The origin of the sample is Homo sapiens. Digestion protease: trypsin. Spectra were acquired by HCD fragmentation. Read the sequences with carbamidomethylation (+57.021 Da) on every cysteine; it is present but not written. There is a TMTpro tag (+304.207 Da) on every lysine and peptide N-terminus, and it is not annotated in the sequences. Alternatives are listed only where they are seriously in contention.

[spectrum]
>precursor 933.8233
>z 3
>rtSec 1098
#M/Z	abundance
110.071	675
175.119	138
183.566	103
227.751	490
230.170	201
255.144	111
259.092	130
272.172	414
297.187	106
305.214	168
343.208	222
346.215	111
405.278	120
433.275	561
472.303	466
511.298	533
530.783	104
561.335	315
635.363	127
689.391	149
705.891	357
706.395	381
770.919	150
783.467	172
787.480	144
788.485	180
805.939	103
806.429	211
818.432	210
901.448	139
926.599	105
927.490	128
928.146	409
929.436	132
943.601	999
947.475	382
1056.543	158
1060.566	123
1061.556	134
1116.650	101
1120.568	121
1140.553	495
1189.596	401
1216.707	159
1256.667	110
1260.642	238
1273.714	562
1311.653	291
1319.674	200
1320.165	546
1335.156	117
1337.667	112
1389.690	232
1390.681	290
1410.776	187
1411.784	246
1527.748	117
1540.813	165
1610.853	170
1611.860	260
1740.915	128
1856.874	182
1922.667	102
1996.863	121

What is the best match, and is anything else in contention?
1) QQQEELEAEHGTGDKPAAPR (confidence 99%)

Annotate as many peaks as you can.
110.071 is imm(H), 175.119 is y1+, 255.144 is y2-NH3+, 259.092 is int. EE, 272.172 is y2+, 305.214 is cleaved tag, 343.208 is y3+, 405.278 is a1+, 433.275 is b1+, 472.303 is y6++, 511.298 is y5+, 561.335 is b2+, 689.391 is b3+, 705.891 is y11++, 706.395 is y11++ isotope, 805.939 is y13++, 818.432 is b4+, 928.146 is p-NH3+++, 943.601 is y6+, 947.475 is b5+, 1060.566 is b6+, 1189.596 is b7+, 1216.707 is y9+, 1260.642 is b8+, 1273.714 is y10+, 1389.690 is b9+, 1410.776 is y11+, 1411.784 is y11+ isotope, 1610.853 is y13+, 1611.860 is y13+ isotope, 1856.874 is b14+

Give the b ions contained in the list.
b1, b2, b3, b4, b5, b6, b7, b8, b9 and b14.

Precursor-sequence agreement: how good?
The theoretical m/z is 933.8221, which gives an error of +1.3 ppm.